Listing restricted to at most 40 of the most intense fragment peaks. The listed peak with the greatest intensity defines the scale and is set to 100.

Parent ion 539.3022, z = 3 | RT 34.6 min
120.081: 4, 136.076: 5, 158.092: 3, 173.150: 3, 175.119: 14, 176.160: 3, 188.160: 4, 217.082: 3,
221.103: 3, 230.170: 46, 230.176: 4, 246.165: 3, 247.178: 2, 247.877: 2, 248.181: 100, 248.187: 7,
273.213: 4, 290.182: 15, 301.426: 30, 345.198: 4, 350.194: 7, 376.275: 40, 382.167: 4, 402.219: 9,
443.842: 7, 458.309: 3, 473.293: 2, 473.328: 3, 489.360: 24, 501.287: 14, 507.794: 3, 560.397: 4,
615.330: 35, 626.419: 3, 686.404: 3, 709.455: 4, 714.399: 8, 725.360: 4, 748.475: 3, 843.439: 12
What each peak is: 230.17 -> intact tag | 345.20 -> b1 | 376.28 -> y1 | 402.22 -> b2 | 473.29 -> a3 | 489.36 -> y2 | 501.29 -> b3 | 615.33 -> b4 | 626.42 -> y3 | 686.40 -> a5 | 709.46 -> y4-CH4SO | 714.40 -> b5 | 843.44 -> b6
Shortlist: {"(+229.16)-DGVNVEM(+15.99)HLK(+229.16)": "99%"}
Mass error: +2.6 ppm
Backbone bonds with an ion: 9 of 9
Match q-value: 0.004
From protein: Gap junction alpha-1 protein (Gja1, P23242)
Residues: 119-128
Protein's organism: Mus musculus
Cleavage: one end was not made by the enzyme

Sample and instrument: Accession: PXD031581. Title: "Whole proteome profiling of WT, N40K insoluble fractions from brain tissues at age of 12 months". Sample source (organism): Mus musculus. Hippocampus extracted with RIPA; insoluble pellet in 8 M urea/2% SDS, in-gel digestion, TMT labeling, basic pH RP-HPLC into 80 fractions, 2.5 h C18 nanoLC gradient, Q Exactive HF data-dependent MS/MS. The sample: run type: fraction series; material: hippocampus; time: 12 months of age; extract: RIPA-insoluble fraction (8 M urea, 2% SDS); tmt mix: wild type and N40K transgenic; fraction: 34. Protease for the digest: trypsin. Instrument = Q Exactive HF; fragmentation = HCD.